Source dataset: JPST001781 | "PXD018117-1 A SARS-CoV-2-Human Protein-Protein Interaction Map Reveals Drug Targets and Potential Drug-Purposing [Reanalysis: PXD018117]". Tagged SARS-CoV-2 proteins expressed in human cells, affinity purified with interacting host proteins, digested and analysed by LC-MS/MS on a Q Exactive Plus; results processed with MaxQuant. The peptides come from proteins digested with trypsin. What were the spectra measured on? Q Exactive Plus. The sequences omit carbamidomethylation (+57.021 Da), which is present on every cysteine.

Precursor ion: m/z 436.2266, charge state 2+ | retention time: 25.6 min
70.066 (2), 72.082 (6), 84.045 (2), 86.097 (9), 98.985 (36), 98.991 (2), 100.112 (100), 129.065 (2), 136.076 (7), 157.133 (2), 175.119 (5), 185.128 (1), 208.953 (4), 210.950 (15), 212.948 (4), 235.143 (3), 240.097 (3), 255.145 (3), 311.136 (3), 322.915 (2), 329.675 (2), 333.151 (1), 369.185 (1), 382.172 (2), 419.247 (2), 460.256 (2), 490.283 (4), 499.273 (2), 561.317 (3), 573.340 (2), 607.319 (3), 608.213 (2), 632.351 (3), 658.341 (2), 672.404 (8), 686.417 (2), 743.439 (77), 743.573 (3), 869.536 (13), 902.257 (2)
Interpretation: [Gln->pyro-Glu]-QQAAAIMR
Match probability: 90%
Modified residues: cyclisation to pyroglutamate on the N-terminus; Calculated monoisotopic mass: 870.4382 Da; Precursor mass error: +0.5 ppm; Matched intensity: 10%; Bonds covered: 5 of 7; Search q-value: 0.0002; Neutral mass: 870.439 Da; Order not shown by the fragments: Q1-Q2, I6-M7
Fragment matches: y1 (175.119); y3 (419.247); y4 (490.283); y5 (561.317); y6 (632.351); b2 (240.097); b3 (311.136); b4 (382.172); a1 (84.045); imm. L/I (86.097)